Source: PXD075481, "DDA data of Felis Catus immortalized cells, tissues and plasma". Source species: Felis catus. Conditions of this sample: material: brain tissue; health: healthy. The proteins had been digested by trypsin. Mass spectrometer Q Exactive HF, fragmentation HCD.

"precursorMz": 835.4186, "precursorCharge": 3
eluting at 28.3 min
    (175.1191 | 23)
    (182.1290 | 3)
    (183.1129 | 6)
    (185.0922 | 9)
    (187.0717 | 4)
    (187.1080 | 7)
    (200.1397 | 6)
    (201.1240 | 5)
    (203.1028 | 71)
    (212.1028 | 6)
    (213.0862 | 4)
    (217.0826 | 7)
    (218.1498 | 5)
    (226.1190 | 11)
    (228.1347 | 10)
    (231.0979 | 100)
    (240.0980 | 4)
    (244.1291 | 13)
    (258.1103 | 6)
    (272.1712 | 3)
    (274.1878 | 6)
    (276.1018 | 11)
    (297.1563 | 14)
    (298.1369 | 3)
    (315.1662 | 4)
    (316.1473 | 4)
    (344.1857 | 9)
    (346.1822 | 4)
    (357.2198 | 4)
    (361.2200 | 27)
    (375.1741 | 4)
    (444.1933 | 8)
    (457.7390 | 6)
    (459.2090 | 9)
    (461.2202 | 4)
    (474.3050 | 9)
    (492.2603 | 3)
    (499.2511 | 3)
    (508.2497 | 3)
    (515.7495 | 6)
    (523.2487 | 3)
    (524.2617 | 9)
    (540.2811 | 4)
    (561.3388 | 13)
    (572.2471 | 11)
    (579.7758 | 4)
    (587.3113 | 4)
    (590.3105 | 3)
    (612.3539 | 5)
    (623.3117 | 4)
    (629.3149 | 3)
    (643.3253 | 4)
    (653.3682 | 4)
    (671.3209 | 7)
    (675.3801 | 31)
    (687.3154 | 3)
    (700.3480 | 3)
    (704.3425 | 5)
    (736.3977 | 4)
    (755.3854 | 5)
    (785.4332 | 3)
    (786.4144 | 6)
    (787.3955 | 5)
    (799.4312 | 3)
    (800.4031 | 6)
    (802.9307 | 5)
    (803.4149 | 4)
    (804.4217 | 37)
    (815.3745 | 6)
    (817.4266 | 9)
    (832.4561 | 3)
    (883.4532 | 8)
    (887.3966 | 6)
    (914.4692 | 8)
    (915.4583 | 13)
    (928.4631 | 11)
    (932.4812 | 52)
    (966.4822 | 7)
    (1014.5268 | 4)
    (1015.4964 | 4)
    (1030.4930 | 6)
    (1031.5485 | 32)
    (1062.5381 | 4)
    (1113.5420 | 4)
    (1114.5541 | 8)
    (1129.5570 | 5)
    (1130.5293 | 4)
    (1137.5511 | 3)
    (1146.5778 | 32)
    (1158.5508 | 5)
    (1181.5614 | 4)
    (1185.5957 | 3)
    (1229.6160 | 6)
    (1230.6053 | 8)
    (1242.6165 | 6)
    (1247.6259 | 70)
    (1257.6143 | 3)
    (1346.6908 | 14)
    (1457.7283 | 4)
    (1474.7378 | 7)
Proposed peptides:
  TEIDKPAQM[Oxidation]QVTDVQENSISVR, high
Modifications: oxidation on M9
Protein: Fibronectin (FN1, A0ABI7ZUC0)
Precursor neutral mass: 2503.234 Da
Residues whose order the peaks leave open: T1-E2, P6-Q8
What each peak is: y1 (175.1191) | VT-H2O internal (183.1129) | SV internal (187.1080) | QV-CO internal (200.1397) | VT internal (201.1240) | a2 (203.1028) | b2-H2O (213.0862) | TD internal (217.0826) | QV internal (228.1347) | b2 (231.0979) | QE-H2O internal (240.0980) | DK internal (244.1291) | QE internal (258.1103) | y2 (274.1878) | QM[Oxidation] internal (276.1018) | PAQ internal (297.1563) | NSI internal (315.1662) | b3 (344.1857) | y3 (361.2200) | PAQM[Oxidation] internal (444.1933) | y8-H2O 2+ (457.7390) | b4 (459.2090) | y4 (474.3050) | b9 2+ (515.7495) | y5 (561.3388) | PAQM[Oxidation]Q internal (572.2471) | b10 2+ (579.7758) | b5 (587.3113) | b11 2+ (629.3149) | b12-NH3 2+ (671.3209) | y6 (675.3801) | y7-H2O (786.4144) | y7-NH3 (787.3955) | y7 (804.4217) | b8 (883.4532) | y8-H2O (914.4692) | y8-NH3 (915.4583) | y8 (932.4812) | y9-NH3 (1014.5268) | b9 (1030.4930) | y9 (1031.5485) | y10-NH3 (1129.5570) | y10 (1146.5778) | b10 (1158.5508) | y11-H2O (1229.6160) | y11-NH3 (1230.6053) | y11 (1247.6259) | b11 (1257.6143) | y12 (1346.6908) | y13-NH3 (1457.7283) | y13 (1474.7378)